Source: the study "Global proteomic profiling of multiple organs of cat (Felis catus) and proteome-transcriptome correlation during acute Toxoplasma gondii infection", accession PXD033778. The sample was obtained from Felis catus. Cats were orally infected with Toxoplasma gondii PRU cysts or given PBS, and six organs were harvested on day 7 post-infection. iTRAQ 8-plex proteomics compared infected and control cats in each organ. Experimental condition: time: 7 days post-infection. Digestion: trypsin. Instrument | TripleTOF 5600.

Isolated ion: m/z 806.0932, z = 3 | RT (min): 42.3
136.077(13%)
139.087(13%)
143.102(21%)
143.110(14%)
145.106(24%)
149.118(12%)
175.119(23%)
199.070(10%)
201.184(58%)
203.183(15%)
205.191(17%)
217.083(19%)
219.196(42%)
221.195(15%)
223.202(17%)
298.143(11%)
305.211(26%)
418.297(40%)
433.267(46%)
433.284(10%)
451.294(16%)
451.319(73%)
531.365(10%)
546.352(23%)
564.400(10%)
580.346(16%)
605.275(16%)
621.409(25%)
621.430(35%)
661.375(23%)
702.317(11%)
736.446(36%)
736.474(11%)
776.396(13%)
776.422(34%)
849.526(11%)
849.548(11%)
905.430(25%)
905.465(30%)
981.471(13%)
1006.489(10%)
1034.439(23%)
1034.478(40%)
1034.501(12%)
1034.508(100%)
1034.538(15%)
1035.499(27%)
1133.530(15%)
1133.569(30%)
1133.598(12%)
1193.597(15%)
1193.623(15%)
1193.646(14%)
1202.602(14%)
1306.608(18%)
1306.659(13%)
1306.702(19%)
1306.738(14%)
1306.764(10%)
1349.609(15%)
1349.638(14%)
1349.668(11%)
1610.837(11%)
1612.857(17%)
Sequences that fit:
- [+304.2054]-QLDDEEVSEFALDGLK[+304.2054] - 0.99
Mods: an iTRAQ 8-plex tag on the N-terminus and an iTRAQ 8-plex tag on K16
Explained intensity: 30%
Bonds covered: 13 of 15
Neutral mass: 2415.258 Da
Order taken from the database: S8-E9, F10-A11
Labelled peaks:
- 305.21: cleaved tag
- 433.27: b1
- 451.32: y1
- 546.35: b2
- 564.40: y2
- 621.43: y3
- 661.38: b3
- 736.45: y4
- 776.42: b4
- 849.53: y5
- 905.47: b5
- 1034.50: b6
- 1133.57: b7
- 1202.60: b8-H2O
- 1349.64: b9